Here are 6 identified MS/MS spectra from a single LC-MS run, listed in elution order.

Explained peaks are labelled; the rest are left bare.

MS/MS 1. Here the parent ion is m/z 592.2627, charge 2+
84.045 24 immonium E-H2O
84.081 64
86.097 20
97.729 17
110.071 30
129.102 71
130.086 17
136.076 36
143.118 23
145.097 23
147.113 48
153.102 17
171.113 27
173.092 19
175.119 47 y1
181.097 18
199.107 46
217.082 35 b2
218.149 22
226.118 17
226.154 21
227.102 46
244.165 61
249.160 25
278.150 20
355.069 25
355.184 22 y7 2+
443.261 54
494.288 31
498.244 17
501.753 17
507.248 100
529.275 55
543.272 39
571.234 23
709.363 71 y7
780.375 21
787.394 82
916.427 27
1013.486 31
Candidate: TDEEPPPADGR 0.90
Theoretical neutral mass: 1182.5153 Da
Cleavages seen: 3 of 10
Order not fixed by the main ion series: T1-D2, P5-G10

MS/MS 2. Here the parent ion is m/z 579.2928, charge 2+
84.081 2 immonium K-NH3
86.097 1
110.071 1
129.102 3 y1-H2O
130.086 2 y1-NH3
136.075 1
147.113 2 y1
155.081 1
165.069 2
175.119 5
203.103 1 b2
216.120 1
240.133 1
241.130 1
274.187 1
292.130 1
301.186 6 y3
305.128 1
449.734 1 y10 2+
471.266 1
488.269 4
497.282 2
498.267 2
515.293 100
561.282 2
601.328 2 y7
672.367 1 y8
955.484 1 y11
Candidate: TTGPEASGGVPGK 0.90
Theoretical neutral mass: 1156.5724 Da
Cleavages seen: 6 of 12
Order not fixed by the main ion series: P4-E5, S7-V10, P11-G12

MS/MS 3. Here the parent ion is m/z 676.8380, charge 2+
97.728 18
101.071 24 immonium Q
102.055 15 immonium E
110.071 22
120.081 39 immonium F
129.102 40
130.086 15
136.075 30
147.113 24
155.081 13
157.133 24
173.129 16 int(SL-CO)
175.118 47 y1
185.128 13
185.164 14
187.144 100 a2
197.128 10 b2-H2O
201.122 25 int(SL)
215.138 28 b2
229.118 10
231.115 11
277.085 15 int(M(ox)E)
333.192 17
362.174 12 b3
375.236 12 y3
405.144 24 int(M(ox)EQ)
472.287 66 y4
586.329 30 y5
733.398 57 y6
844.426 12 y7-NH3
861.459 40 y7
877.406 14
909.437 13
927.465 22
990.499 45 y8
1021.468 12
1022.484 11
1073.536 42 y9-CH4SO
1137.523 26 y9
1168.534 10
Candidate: TIM(ox)EQFNPSLR as its M+1 isotope 0.90
Theoretical neutral mass: 1350.6602 Da
Cleavages seen: 8 of 10
Order not fixed by the main ion series: T1-I2, S9-L10

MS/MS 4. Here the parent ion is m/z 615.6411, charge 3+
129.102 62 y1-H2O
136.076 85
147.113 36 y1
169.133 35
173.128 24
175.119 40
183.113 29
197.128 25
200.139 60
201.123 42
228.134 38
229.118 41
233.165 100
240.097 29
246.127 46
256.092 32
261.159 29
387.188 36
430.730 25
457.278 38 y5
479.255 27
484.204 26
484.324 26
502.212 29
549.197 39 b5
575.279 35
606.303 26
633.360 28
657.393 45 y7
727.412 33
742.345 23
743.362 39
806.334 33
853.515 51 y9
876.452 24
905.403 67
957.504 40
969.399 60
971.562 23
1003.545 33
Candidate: M(ox)SDAQVQTDPVSIGPVGK 0.90
Theoretical neutral mass: 1843.8986 Da
Cleavages seen: 5 of 17
Order not fixed by the main ion series: M1-Q5, V6-D9, P10-V11, S12-I13, G14-G17

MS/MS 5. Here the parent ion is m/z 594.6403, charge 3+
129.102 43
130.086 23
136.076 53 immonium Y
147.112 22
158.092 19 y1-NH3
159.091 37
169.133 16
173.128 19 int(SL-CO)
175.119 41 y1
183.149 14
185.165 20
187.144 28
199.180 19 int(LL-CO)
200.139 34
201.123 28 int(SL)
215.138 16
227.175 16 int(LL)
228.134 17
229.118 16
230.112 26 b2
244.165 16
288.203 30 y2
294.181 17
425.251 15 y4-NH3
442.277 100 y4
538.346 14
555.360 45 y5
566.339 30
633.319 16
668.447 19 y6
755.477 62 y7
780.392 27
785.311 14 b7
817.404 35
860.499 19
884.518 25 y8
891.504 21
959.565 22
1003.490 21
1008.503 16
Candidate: TQYSSAM(ox)LESLLPGIR 0.99
Theoretical neutral mass: 1780.9029 Da
Cleavages seen: 9 of 15
Order not fixed by the main ion series: T1-Q2, Y3-M7, P13-G14

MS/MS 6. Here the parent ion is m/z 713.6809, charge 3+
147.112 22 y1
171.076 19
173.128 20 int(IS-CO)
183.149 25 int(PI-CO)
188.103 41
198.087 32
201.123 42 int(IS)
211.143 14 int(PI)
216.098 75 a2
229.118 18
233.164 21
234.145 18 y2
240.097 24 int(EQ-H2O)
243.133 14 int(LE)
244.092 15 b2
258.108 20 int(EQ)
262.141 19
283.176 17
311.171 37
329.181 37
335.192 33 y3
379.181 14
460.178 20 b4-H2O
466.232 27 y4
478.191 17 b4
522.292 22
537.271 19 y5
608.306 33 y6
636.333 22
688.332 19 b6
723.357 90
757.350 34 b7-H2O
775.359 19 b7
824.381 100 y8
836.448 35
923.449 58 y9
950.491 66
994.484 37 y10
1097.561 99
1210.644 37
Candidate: QDSFPISLEQAVTDAAMTSK 0.99
Theoretical neutral mass: 2138.0201 Da
Cleavages seen: 13 of 19
Order not fixed by the main ion series: Q1-D2, S3-F4, P5-I6, L8-Q10, T13-D14
Further peaks fit a co-eluting peptide: NTLFNLSNFLDK, charge 2, m/z 713.37; its peaks: y2 262.141, b3 329.181, y4 522.292, y5 636.333, y7 836.448, y8 950.491, y9 1097.561, y10 1210.644

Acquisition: The biological material was derived from Mus musculus. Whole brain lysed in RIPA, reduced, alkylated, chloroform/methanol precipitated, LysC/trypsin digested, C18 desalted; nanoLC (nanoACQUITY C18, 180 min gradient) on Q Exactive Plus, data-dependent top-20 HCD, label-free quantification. Recorded for this sample: material: whole brain; genotype: wild type (Grb2 fl/fl control). Digestion was done with trypsin. Spectra from Q Exactive Plus, fragmentation method HCD.